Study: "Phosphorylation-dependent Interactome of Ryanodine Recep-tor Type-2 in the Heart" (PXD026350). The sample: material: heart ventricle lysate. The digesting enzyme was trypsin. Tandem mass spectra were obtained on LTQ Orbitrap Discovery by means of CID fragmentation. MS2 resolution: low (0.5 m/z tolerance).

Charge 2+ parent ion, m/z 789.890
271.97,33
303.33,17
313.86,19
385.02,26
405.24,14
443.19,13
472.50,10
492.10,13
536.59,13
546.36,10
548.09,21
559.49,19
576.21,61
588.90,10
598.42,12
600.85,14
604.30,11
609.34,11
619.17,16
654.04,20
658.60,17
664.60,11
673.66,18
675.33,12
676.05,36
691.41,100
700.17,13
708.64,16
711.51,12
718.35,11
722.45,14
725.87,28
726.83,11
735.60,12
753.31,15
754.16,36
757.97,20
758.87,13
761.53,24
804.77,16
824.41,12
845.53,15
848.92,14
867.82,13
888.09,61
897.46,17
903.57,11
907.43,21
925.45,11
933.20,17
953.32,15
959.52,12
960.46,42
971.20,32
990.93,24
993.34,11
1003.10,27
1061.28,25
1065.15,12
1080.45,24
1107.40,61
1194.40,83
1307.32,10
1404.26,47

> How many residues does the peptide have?
13 residues long.

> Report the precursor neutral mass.
Evaluating 2 × (m/z − 1.00728) gives 1577.765 Da.

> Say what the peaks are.
576.21 y4 | 691.41 y5 +D | 903.57 y7 +LV | 960.46 y8 +G | 1107.40 y9 +M[+15.9949] | 1194.40 y10 +S | 1307.32 y11 +I | 271.97 b2 +[+57.0215]-VD | 385.02 b3 +I | 619.17 b5 +SM[+15.9949] | 676.05 b6 +G | 888.09 b8 +LV | 1404.26 b12

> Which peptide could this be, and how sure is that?
[+57.0215]-VDISM[+15.9949]GLVDC[+57.0215]IQR 0.90